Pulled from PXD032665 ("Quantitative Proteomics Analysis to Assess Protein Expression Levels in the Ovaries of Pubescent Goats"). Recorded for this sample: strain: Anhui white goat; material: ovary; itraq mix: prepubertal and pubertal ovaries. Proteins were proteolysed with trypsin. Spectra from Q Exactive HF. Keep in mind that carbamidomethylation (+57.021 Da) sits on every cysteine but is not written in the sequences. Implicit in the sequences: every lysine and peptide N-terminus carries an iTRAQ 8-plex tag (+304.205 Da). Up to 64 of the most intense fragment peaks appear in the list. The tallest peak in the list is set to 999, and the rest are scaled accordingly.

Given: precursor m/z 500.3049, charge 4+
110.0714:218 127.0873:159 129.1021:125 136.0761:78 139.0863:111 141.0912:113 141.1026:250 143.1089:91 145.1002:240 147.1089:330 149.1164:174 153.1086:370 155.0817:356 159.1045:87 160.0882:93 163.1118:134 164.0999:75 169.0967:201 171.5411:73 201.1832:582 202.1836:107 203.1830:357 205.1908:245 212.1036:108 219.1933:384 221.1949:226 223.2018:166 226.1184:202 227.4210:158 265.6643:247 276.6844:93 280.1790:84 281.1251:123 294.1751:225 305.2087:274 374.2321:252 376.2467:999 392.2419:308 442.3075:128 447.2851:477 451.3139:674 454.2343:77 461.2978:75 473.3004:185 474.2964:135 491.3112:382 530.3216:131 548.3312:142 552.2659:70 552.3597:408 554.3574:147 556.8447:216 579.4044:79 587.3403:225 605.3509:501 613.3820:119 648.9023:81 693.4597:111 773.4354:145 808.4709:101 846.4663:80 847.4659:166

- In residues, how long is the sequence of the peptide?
  Residues: 11.

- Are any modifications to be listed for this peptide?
  Negative.

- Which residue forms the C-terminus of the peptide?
  K = lysine.

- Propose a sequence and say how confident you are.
  AATGPALDNKK 99%

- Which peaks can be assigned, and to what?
  226.12 int. GPA
305.21 whole tag
376.25 b1
442.31 y2²⁺
447.29 b2
451.31 y1
530.32 b3-H2O
548.33 b3
556.84 y4²⁺
587.34 b4-H2O
605.35 b4
613.38 y5²⁺
648.90 y6²⁺
773.44 b6

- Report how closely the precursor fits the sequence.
  The error is -6.6 ppm, given a calculated m/z of 500.3082.